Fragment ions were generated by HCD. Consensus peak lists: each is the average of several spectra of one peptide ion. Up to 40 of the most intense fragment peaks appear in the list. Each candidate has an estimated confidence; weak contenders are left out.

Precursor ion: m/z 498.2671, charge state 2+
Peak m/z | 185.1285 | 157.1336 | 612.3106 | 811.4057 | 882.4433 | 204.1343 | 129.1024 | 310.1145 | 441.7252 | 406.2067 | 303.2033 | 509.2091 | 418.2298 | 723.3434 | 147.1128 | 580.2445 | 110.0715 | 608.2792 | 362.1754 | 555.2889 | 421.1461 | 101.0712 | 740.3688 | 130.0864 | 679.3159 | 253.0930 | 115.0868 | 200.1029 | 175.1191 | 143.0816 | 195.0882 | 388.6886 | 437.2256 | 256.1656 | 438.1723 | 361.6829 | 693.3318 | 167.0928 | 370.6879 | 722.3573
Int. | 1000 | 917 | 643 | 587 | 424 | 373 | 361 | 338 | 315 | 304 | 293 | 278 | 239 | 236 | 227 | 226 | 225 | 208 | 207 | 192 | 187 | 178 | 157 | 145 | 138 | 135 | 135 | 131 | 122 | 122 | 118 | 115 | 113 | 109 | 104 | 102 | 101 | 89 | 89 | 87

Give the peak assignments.
147.1128 y1, 204.1343 y2, 303.2033 y3, 418.2298 y4, 555.2889 y5, 612.3106 y6, 740.3688 y7, 370.6879 y7^2, 811.4057 y8, 406.2067 y8^2, 882.4433 y9, 441.7252 y9^2, 185.1285 b2, 256.1656 b3, 693.3318 b7, 129.1024 y1-H2O, 130.0864 y1-NH3, 722.3573 y7-H2O, 723.3434 y7-NH3, 361.6829 y7-H2O^2, 362.1754 y7-NH3^2, 157.1336 a2, 115.0868 internal AA-CO, 143.0816 internal AA, 167.0928 internal GH-CO, 195.0882 internal GH, 200.1029 internal AQ, 253.0930 internal HD, 310.1145 internal GHD, 438.1723 internal QGHD, 101.0712 imm(Q), 110.0715 imm(H)

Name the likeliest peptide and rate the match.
{"IAAQGHDVGK": "high, 99%"}

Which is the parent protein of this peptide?
Phosphoglycerate kinase (pgk, P0A799), residues 222 to 231.

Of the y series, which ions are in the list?
y1, y2, y3, y4, y5, y6, y7, y8 and y9.